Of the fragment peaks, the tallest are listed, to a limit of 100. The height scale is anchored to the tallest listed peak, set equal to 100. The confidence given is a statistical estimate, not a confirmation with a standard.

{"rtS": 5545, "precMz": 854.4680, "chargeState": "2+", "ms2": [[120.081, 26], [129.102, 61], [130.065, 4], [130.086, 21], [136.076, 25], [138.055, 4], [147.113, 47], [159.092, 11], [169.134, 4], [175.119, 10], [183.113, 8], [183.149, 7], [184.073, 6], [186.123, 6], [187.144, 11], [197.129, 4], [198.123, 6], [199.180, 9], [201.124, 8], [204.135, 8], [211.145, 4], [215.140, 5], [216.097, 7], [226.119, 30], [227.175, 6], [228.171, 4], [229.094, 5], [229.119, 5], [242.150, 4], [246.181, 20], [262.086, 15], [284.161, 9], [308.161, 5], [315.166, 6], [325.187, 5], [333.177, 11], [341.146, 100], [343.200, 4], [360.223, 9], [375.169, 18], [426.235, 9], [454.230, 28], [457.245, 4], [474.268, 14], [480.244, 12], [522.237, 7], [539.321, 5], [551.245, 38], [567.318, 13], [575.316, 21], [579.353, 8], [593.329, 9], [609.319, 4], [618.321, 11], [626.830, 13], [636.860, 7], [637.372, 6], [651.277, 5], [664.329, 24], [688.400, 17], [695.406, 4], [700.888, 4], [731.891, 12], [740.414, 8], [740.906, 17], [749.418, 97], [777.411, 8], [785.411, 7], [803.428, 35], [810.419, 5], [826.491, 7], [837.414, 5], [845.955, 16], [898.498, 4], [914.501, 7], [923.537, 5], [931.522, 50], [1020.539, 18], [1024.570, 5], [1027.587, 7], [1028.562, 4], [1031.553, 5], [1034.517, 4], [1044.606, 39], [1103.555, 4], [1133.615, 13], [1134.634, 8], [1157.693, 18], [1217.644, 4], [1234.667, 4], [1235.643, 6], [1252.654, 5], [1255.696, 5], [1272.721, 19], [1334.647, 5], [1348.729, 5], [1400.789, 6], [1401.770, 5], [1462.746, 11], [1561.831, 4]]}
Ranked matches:
1) (pyro)-QVPQDLLKDITNNVK (99%)
Mods: cyclisation to pyroglutamate on the N-terminus; Chemical formula: C75H126N20O25; Theoretical neutral mass: 1706.9203 Da; Bonds covered: 13 of 14; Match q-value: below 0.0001; Organism: Dicentrarchus labrax; Precursor neutral mass: 1706.921 Da
Peaks accounted for: 147.113 [y1] | 246.181 [y2] | 360.223 [y3] | 474.268 [y4] | 575.316 [y5] | 688.400 [y6] | 803.428 [y7] | 931.522 [y8] | 1044.606 [y9] | 1157.693 [y10] | 579.353 [y10²⁺] | 1272.721 [y11] | 636.860 [y11²⁺] | 1400.789 [y12] | 700.888 [y12²⁺] | 749.418 [y13²⁺] | 308.161 [b3] | 551.245 [b5] | 664.329 [b6] | 777.411 [b7] | 1020.539 [b9] | 1133.615 [b10] | 567.318 [b10²⁺] | 1234.667 [b11] | 1348.729 [b12] | 1462.746 [b13] | 731.891 [b13²⁺] | 1561.831 [b14] | 129.102 [y1-H2O] | 130.086 [y1-NH3] | 228.171 [y2-H2O] | 343.200 [y3-NH3] | 457.245 [y4-NH3] | 785.411 [y7-H2O] | 914.501 [y8-NH3] | 1027.587 [y9-NH3] | 1255.696 [y11-NH3] | 740.414 [y13-H2O²⁺] | 740.906 [y13-NH3²⁺] | 1217.644 [b11-NH3] | 609.319 [b11-NH3²⁺] | 183.113 [a2] | 845.955 [prec-NH3²⁺] | 169.134 [internal-VP-CO] | 187.144 [internal-IT-CO] | 197.129 [internal-VP] | 198.123 [internal-PQ-CO] | 199.180 [internal-LL-CO] | 201.124 [internal-DL-CO] | 215.140 [internal-IT] | 216.097 [internal-TN] | 226.119 [internal-PQ] | 227.175 [internal-LL] | 229.094 [internal-NN] | 229.119 [internal-DL] | 325.187 [internal-VPQ] | 341.146 [internal-PQD] | 454.230 [internal-PQDL] | 695.406 [internal-PQDLLK]

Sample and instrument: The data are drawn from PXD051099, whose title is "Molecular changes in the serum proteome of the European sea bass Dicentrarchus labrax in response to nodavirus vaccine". Sample source (organism): Dicentrarchus labrax. Sample conditions: material: blood serum. The protease here was trypsin. Run on Orbitrap Exploris 480.